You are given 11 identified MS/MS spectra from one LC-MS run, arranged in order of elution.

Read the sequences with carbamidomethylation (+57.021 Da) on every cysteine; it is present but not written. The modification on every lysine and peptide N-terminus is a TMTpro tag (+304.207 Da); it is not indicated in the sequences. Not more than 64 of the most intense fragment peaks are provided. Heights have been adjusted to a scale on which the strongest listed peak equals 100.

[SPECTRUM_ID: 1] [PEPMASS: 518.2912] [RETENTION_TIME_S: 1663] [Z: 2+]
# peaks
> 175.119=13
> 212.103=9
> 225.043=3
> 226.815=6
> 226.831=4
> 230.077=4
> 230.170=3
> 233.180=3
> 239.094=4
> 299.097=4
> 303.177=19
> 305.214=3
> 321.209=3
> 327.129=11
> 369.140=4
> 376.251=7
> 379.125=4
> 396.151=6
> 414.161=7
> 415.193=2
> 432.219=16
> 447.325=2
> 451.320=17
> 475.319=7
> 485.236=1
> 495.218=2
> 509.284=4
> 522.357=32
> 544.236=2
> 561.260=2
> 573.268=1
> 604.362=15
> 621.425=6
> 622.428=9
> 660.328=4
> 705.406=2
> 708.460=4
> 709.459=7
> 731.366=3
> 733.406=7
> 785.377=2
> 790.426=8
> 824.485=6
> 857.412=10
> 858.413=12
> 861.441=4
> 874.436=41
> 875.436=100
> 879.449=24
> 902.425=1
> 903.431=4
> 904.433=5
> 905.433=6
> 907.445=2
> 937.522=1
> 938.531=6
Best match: AVEEGAR
How sure: 0.99
Competing matches: n/a
PTMs: only the fixed ones | Monoisotopic mass: 1034.5681 Da | Precursor error: -0.3 ppm
Annotated peaks: 175.12: y1 | 303.18: y3 | 305.21: intact tag | 376.25: b1 | 415.19: y4-NH3 | 432.22: y4 | 447.33: a2 | 475.32: b2 | 509.28: p-H2O²⁺ | 544.24: y5-NH3 | 561.26: y5 | 604.36: b3 | 660.33: y6 | 705.41: a4 | 733.41: b4 | 790.43: b5

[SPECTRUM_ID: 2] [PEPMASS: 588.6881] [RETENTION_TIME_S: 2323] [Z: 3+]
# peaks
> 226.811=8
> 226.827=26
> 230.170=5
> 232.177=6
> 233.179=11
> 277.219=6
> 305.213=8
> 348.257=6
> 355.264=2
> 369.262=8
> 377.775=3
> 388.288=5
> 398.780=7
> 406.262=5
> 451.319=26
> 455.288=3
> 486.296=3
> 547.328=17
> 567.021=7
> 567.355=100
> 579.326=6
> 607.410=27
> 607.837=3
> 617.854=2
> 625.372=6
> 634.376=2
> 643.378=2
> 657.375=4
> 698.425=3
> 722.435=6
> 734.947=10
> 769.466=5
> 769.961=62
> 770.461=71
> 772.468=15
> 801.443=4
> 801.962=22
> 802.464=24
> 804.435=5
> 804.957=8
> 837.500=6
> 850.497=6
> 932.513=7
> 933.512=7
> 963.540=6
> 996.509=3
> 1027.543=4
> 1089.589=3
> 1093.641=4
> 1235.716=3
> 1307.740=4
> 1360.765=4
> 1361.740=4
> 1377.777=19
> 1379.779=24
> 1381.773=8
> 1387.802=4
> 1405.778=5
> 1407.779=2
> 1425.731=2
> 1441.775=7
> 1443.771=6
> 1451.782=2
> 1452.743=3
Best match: KSM(ox)ADGVK
How sure: 0.90
Competing matches: n/a
PTMs: oxidation on M3 | Monoisotopic mass: 1763.0433 Da | Precursor error: -0.5 ppm
Annotated peaks: 305.21: intact tag | 369.26: b1²⁺ | 451.32: y1 | 486.30: b3²⁺ | 567.36: p-CH4SO³⁺ | 579.33: b5²⁺ | 607.41: y3 | 607.84: b6²⁺ | 657.38: b7²⁺ | 722.44: y4 | 963.54: y7-CH4SO | 1027.54: y7

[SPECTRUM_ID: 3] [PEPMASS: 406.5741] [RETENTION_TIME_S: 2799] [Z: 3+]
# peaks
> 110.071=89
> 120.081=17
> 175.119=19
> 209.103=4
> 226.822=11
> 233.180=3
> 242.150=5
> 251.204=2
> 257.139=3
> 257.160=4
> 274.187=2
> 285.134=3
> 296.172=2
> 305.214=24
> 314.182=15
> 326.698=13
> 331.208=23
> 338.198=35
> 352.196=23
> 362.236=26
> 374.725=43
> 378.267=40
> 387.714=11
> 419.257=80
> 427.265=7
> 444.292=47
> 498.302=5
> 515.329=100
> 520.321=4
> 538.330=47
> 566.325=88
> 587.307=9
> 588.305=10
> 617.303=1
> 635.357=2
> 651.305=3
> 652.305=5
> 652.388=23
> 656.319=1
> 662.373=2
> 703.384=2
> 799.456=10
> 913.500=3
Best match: NFHAIGVR
How sure: 0.99
Competing matches: n/a
PTMs: only the fixed ones | Monoisotopic mass: 1216.7001 Da | Precursor error: +0.3 ppm
Annotated peaks: 110.07: imm H | 120.08: imm F | 175.12: y1 | 209.10: int(HA) | 242.15: int(AIG) | 257.14: int(FH-CO) | 257.16: y2-NH3 | 274.19: y2 | 285.13: int(FH) | 305.21: intact tag | 314.18: y3-NH3 | 326.70: y6²⁺ | 331.21: y3 | 352.20: b3²⁺ | 387.71: b4²⁺ | 419.26: b1 | 427.27: y4-NH3 | 444.29: y4 | 498.30: y5-NH3 | 515.33: y5 | 538.33: a2 | 566.33: b2 | 635.36: y6-NH3 | 652.39: y6 | 703.38: b3 | 799.46: y7

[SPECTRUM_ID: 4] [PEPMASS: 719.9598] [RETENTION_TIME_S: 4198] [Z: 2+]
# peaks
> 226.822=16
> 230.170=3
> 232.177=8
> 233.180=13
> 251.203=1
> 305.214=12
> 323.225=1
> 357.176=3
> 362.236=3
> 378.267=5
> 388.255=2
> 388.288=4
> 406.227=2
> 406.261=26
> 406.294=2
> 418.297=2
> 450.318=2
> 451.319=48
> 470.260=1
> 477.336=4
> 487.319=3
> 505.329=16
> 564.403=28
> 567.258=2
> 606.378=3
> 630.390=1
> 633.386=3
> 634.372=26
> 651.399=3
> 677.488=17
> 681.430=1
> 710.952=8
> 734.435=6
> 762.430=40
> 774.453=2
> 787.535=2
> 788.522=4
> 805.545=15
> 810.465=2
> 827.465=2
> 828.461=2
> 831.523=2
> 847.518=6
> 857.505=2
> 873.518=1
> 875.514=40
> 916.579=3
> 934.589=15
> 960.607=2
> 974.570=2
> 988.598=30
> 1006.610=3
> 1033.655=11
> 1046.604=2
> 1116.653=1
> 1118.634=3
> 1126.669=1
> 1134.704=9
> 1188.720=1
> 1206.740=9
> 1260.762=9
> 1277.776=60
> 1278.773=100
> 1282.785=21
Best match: TVEQLLK
How sure: 0.99
Competing matches: n/a
PTMs: only the fixed ones | Monoisotopic mass: 1437.9052 Da | Precursor error: -0.1 ppm
Annotated peaks: 305.21: intact tag | 357.18: int(VEQ) | 378.27: a1 | 406.26: b1 | 451.32: y1 | 470.26: int(VEQL) | 477.34: a2 | 487.32: b2-H2O | 505.33: b2 | 564.40: y2 | 606.38: a3 | 634.37: b3 | 677.49: y3 | 710.95: p-H2O²⁺ | 734.44: a4 | 762.43: b4 | 787.54: y4-H2O | 788.52: y4-NH3 | 805.55: y4 | 847.52: a5 | 857.51: b5-H2O | 875.51: b5 | 916.58: y5-H2O | 934.59: y5 | 960.61: a6 | 988.60: b6 | 1033.66: y6

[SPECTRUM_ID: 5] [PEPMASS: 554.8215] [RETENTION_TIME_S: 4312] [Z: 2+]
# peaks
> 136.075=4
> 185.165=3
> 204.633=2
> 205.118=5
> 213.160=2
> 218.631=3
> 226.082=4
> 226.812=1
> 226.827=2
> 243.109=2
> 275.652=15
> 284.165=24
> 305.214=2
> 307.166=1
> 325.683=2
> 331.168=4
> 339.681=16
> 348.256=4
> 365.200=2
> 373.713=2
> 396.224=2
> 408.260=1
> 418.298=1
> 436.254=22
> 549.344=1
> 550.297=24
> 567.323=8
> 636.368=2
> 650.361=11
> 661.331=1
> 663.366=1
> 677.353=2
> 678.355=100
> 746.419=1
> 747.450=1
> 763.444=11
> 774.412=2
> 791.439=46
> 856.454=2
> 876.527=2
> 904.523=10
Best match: MNQLLVS
How sure: 0.98
Competing matches: n/a
PTMs: only the fixed ones | Monoisotopic mass: 1107.6283 Da | Precursor error: +0.2 ppm
Annotated peaks: 185.17: int(LV-CO) | 205.12: y2 | 213.16: int(LV) | 243.11: int(NQ) | 305.21: intact tag | 408.26: a1 | 436.25: b1 | 550.30: b2 | 650.36: a3 | 661.33: b3-NH3 | 678.36: b3 | 763.44: a4 | 774.41: b4-NH3 | 791.44: b4 | 876.53: a5 | 904.52: b5

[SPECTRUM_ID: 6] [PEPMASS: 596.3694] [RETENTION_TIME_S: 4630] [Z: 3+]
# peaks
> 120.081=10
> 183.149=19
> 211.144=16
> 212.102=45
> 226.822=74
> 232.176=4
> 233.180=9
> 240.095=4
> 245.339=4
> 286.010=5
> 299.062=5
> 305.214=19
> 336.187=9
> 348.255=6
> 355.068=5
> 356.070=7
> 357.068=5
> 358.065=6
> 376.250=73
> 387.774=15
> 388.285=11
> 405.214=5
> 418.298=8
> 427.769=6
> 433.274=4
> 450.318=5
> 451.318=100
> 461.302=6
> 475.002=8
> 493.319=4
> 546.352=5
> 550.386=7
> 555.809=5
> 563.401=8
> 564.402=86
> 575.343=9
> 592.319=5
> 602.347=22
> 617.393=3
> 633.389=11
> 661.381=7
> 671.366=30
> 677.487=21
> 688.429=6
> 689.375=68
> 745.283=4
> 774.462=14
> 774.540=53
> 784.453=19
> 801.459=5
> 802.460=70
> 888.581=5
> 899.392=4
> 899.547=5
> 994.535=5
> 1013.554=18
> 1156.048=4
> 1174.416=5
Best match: APESLPNPLLK
How sure: 0.99
Competing matches: n/a
PTMs: only the fixed ones | Monoisotopic mass: 1786.0850 Da | Precursor error: +0.8 ppm
Annotated peaks: 183.15: int(LP-CO) | 211.14: int(LP) | 212.10: int(PN) | 305.21: intact tag | 348.26: a1 | 376.25: b1 | 387.77: y4²⁺ | 451.32: y1 | 493.32: y6²⁺ | 564.40: y2 | 602.35: b3 | 661.38: a4 | 671.37: b4-H2O | 677.49: y3 | 689.38: b4 | 774.46: a5 | 774.54: y4 | 784.45: b5-H2O | 802.46: b5 | 888.58: y5 | 1013.55: b7

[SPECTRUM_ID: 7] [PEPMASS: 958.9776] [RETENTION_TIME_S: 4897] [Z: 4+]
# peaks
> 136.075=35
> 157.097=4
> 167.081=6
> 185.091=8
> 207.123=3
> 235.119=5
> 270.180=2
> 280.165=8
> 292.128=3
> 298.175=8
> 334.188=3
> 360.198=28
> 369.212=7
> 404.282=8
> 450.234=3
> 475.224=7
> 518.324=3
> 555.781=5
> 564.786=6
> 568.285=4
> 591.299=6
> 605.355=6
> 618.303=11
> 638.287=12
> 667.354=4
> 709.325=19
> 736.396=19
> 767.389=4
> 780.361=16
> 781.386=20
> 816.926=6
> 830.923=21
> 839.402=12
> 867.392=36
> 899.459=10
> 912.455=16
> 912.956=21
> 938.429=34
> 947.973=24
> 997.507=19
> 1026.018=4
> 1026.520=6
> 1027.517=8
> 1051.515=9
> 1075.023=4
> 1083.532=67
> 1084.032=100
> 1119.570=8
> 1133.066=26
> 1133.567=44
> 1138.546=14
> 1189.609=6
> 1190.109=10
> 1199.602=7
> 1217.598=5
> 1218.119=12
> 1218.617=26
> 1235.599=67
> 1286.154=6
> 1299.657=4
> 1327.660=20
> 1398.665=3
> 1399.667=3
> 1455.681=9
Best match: VNSMYQTAQPHVYAVGDVIGYPSLASAAYDQGR
How sure: 0.99
Competing matches: n/a
PTMs: only the fixed ones | Monoisotopic mass: 3831.8851 Da | Precursor error: -1.0 ppm
Annotated peaks: 136.08: imm Y | 157.10: int(VG) | 167.08: int(PS-H2O) | 185.09: int(PS) | 207.12: int(PH-CO) | 235.12: int(PH) | 270.18: int(VIG) | 280.17: int(PSL-H2O) | 292.13: int(YQ) | 298.18: int(PSL) | 334.19: int(PHV) | 360.20: y3 | 369.21: int(PSLA) | 404.28: b1 | 475.22: y4 | 518.32: b2 | 568.29: int(PHVYA) | 605.36: b3 | 618.30: y12²⁺ | 638.29: y5 | 667.35: int(PHVYAV) | 709.33: y6 | 736.40: b4 | 780.36: y7 | 781.39: b11²⁺ | 830.92: b12²⁺ | 867.39: y8 | 899.46: b5 | 912.46: b13²⁺ | 912.96: b13²⁺ iso1 | 938.43: y9 | 947.97: b14²⁺ | 997.51: b15²⁺ | 1026.02: b16²⁺ | 1026.52: b16²⁺ iso1 | 1027.52: b6 | 1051.52: y10 | 1075.02: b17-NH3²⁺ | 1083.53: b17²⁺ | 1084.03: b17²⁺ iso1 | 1133.07: b18²⁺ | 1133.57: b18²⁺ iso1 | 1138.55: y11 | 1189.61: b19²⁺ | 1190.11: b19²⁺ iso1 | 1199.60: b8 | 1217.60: y12-H2O | 1218.12: b20²⁺ | 1218.62: b20²⁺ iso1 | 1235.60: y12 | 1299.66: b21²⁺ | 1327.66: b9 | 1398.67: y13 | 1399.67: y13 iso1 | 1455.68: y14

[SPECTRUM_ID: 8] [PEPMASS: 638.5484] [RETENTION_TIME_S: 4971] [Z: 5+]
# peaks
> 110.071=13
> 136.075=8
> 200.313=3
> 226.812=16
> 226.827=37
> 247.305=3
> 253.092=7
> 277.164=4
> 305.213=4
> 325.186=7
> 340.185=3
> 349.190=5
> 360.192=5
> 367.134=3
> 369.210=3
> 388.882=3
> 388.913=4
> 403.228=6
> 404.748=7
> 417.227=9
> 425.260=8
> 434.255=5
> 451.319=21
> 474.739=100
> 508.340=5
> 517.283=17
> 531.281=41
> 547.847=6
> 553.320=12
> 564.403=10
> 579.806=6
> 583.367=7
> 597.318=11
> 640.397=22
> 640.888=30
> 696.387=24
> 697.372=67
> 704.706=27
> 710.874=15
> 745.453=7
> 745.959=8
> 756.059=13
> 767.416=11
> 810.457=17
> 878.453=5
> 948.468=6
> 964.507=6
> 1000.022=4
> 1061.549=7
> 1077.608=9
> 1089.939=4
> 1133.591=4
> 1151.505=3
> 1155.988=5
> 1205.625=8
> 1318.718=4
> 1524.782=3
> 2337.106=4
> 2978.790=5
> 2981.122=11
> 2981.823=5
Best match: EYVHDIPVYLIVHDNPGLLGSGAHLR
How sure: 0.99
Competing matches: n/a
PTMs: only the fixed ones | Monoisotopic mass: 3187.7103 Da | Precursor error: -1.5 ppm
Annotated peaks: 110.07: imm H | 136.08: imm Y | 253.09: int(HD) | 277.16: y5²⁺ | 305.21: intact tag | 340.19: y7-H2O²⁺ | 349.19: y7²⁺ | 360.19: int(PVY) | 367.13: int(HDN) | 417.23: b4²⁺ | 425.26: y3 | 434.26: b1 | 474.74: b5²⁺ | 531.28: b6²⁺ | 553.32: y5 | 579.81: b7²⁺ | 597.32: b2 | 696.39: b3 | 697.37: y7 | 704.71: b15³⁺ | 710.87: b9²⁺ | 756.06: b17³⁺ | 767.42: b10²⁺ | 810.46: y8 | 948.47: b5 | 1061.55: b6 | 1077.61: y11 | 1133.59: b17²⁺ | 1524.78: y15-H2O

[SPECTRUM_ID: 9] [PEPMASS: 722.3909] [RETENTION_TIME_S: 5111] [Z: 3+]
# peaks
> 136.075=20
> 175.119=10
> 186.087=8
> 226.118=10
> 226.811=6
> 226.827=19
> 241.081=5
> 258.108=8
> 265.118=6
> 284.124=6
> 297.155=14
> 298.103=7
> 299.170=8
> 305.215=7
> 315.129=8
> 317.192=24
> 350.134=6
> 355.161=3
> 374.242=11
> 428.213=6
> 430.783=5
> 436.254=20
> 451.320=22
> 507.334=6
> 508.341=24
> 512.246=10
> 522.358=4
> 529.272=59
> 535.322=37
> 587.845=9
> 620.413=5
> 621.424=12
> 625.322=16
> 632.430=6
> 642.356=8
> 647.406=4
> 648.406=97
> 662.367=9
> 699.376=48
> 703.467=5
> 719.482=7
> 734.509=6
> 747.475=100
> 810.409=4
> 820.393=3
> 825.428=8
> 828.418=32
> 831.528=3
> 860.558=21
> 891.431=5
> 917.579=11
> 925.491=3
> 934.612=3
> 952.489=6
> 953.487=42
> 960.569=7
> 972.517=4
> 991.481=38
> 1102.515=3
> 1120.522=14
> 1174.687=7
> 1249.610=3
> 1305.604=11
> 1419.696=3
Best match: MVLVLGQEYEGLPDAAR
How sure: 0.99
Competing matches: n/a
PTMs: only the fixed ones | Monoisotopic mass: 2164.1523 Da | Precursor error: -0.7 ppm
Annotated peaks: 136.08: imm Y | 175.12: y1 | 186.09: int(GQ) | 258.11: int(QE) | 284.12: int(PDA) | 299.17: int(LGQ) | 305.22: intact tag | 315.13: int(GQE) | 317.19: y3 | 350.13: int(YEG) | 355.16: int(PDAA) | 428.21: int(LGQE) | 436.25: b1 | 512.25: y5-NH3 | 529.27: y5 | 535.32: b2 | 620.41: a3 | 642.36: y6 | 648.41: b3 | 699.38: y7 | 719.48: a4 | 747.48: b4 | 810.41: y8-H2O | 828.42: y8 | 860.56: b5 | 917.58: b6 | 991.48: y9 | 1102.52: y10-H2O | 1120.52: y10 | 1174.69: b8 | 1305.60: y12
Probably mixed in: IEDYQPQALAILGK, charge 3, m/z 723.09; its peaks: 451.32: y1 | 508.34: y2 | 621.42: y3 | 662.37: b3 | 734.51: y4 | 825.43: b4 | 953.49: b5

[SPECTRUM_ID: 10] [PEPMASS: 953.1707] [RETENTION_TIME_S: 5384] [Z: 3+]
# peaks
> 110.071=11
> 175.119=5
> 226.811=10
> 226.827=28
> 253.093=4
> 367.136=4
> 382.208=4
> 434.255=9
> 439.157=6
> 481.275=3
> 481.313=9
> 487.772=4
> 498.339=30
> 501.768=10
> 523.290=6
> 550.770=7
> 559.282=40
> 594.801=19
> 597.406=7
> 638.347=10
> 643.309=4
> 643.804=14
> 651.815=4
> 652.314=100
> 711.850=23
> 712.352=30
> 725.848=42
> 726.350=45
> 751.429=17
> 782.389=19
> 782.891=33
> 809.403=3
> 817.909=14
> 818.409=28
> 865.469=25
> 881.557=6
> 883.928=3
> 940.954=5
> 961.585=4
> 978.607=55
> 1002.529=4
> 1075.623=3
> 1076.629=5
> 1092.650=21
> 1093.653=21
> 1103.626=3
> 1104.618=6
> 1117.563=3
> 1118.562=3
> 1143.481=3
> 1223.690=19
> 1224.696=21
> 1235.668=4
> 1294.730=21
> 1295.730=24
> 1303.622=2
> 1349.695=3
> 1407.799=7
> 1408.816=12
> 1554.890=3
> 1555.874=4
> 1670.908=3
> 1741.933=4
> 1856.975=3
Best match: EFGINHDADFLAMNPNGLVPLLR
How sure: 0.99
Competing matches: n/a
PTMs: only the fixed ones | Monoisotopic mass: 2856.4917 Da | Precursor error: -0.5 ppm
Annotated peaks: 110.07: imm H | 175.12: y1 | 253.09: int(HD) | 367.14: int(NHD) | 382.21: int(PNGL) | 434.26: b1 | 439.16: int(HDAD) | 481.28: int(PNGLV) | 481.31: y4-NH3 | 498.34: y4 | 501.77: b6²⁺ | 550.77: b7-NH3²⁺ | 559.28: b7²⁺ | 594.80: b8²⁺ | 597.41: y5 | 638.35: b3 | 643.31: b9-H2O²⁺ | 643.80: b9-NH3²⁺ | 652.31: b9²⁺ | 725.85: b10²⁺ | 726.35: b10²⁺ iso1 | 751.43: b4 | 782.39: b11²⁺ | 782.89: b11²⁺ iso1 | 817.91: b12²⁺ | 865.47: b5 | 881.56: y8 | 961.59: y9-NH3 | 978.61: y9 | 1002.53: b6 | 1075.62: y10-NH3 | 1092.65: y10 | 1093.65: y10 iso1 | 1117.56: b7 | 1118.56: b7 iso1 | 1223.69: y11 | 1224.70: y11 iso1 | 1294.73: y12 | 1295.73: y12 iso1 | 1303.62: b9 | 1407.80: y13 | 1554.89: y14

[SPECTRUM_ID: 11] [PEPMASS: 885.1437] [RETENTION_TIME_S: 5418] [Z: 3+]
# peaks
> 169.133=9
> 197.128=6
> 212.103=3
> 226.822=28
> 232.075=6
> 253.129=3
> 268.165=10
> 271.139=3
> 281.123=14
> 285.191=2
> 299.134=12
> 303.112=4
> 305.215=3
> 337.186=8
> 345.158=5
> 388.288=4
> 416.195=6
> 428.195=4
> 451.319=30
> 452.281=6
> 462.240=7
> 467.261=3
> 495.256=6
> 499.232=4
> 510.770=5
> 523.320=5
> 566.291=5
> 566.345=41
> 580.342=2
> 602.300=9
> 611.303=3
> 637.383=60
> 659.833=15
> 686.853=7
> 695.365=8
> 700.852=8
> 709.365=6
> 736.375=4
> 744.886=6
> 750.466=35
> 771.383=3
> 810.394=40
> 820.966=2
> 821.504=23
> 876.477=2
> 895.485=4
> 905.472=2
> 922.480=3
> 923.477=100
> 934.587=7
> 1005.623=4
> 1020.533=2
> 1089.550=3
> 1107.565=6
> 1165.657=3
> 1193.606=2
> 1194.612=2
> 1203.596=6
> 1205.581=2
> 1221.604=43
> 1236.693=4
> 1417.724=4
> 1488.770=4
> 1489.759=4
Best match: FAGDDLPSNPVACALAIADK
How sure: 0.99
Competing matches: n/a
PTMs: only the fixed ones | Monoisotopic mass: 2652.4078 Da | Precursor error: +0.5 ppm
Annotated peaks: 169.13: int(PV-CO) | 197.13: int(PV) | 212.10: int(NP) | 232.08: int(AC) | 268.17: int(PVA) | 281.12: int(PSN-H2O) | 299.13: int(PSN) | 303.11: int(ACA) | 305.22: intact tag | 345.16: int(CAL) | 416.20: int(ACAL) | 428.20: int(PVAC) | 451.32: y1 | 452.28: b1 | 495.26: int(PSNPV) | 499.23: int(PVACA) | 523.32: b2 | 566.29: int(PSNPVA) | 566.35: y2 | 580.34: b3 | 637.38: y3 | 695.37: b4 | 750.47: y4 | 810.39: b5 | 821.50: y5 | 895.49: a6 | 905.47: b6-H2O | 923.48: b6 | 934.59: y6 | 1005.62: y7 | 1020.53: b7 | 1089.55: b8-H2O | 1107.57: b8 | 1165.66: y8 | 1193.61: a9 | 1194.61: a9 iso1 | 1203.60: b9-H2O | 1221.60: b9 | 1236.69: y9 | 1417.72: b11 | 1488.77: b12

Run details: Proteolytic enzyme: trypsin. Recorded on Orbitrap Fusion Lumos.